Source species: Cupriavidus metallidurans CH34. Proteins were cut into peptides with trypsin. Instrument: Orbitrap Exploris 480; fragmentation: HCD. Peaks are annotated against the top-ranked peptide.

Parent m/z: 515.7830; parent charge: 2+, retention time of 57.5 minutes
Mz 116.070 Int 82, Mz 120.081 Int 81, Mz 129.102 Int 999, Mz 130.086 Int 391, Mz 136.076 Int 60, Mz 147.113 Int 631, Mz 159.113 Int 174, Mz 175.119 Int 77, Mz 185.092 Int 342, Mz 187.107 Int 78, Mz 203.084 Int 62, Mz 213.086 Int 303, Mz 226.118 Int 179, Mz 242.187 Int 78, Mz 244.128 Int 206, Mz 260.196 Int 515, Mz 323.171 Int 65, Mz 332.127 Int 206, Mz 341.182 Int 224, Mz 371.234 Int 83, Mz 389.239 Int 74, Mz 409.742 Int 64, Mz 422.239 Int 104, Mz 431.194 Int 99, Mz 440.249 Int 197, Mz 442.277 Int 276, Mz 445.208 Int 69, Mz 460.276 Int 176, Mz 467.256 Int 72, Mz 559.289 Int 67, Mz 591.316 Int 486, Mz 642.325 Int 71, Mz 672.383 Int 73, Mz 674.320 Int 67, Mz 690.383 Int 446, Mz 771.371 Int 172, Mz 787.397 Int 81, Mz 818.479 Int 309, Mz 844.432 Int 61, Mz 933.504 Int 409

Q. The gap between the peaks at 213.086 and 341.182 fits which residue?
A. The spacing comes out at 128.096. That corresponds to lysine (K), residue mass 128.095.

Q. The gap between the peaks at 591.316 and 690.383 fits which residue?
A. The difference is 99.067, which corresponds to valine (V), residue mass 99.068.

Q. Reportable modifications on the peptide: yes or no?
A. Nope.

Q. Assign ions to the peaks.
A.
* 129.102 = y1-H2O
* 147.113 = y1
* 260.196 = y2
* 591.316 = y5
* 690.383 = y6
* 933.504 = y8
* 130.086 = y1-NH3
* 185.092 = a2
* 818.479 = y7
* 213.086 = b2
* 341.182 = b3
* 332.127 = int. MAE
* 244.128 = int. DK
* 440.249 = b4
* 460.276 = y4
* 771.371 = b7
* 422.239 = b4-H2O
* 431.194 = int. VMAE
* 242.187 = y2-H2O
* 389.239 = y3
* 467.256 = y8++
* 642.325 = b6
* 445.208 = int. MAEL
* 323.171 = b3-H2O
* 409.742 = y7++
* 203.084 = int. MA

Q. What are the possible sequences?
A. PDKVMAELK
Assignment confidence: very high

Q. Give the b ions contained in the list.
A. b2, b3, b4, b6 and b7.

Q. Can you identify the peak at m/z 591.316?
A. mz=591.316; ion=y5; description=the last 5 residues (MAELK), charge 1+

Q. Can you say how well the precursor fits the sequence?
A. Against the calculated m/z of 515.7837, the error is -1.4 ppm.